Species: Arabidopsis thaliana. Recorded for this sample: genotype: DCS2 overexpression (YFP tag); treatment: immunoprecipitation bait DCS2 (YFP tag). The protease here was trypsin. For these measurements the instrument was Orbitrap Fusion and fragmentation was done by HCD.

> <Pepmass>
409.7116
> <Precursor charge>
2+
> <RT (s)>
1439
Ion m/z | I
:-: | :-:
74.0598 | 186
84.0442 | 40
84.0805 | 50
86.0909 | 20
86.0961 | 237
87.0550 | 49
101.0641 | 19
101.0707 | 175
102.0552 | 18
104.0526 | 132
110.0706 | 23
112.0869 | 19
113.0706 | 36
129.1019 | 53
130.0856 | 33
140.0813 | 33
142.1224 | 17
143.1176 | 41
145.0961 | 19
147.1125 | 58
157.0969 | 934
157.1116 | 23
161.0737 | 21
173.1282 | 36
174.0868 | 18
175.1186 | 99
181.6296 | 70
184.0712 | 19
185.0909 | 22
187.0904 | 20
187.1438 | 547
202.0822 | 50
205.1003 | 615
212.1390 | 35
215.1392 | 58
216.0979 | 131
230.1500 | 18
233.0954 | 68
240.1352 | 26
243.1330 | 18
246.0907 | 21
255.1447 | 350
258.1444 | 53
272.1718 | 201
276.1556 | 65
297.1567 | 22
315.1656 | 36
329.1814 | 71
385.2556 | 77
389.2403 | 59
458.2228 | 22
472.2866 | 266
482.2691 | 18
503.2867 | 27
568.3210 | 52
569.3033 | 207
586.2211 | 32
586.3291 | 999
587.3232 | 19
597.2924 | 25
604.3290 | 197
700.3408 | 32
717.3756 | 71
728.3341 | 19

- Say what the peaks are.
  a1 74.0598, imm(L/I) 86.0961, imm(N) 87.0550, imm(M) 104.0526, imm(R-NH3) 112.0869, internal NS-CO 174.0868, y1 175.1186, internal NS-H2O 184.0712, internal NS 202.0822, a2 205.1003, b2 233.0954, internal MN 246.0907, y2-NH3 255.1447, y2 272.1718, internal NSL-H2O 297.1567, internal NSL 315.1656, y3 385.2556, y4 472.2866, y5-H2O 568.3210, y5-NH3 569.3033, y5 586.3291, y6-NH3 700.3408, y6 717.3756

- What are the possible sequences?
  - TMNSLPR, probability 0.95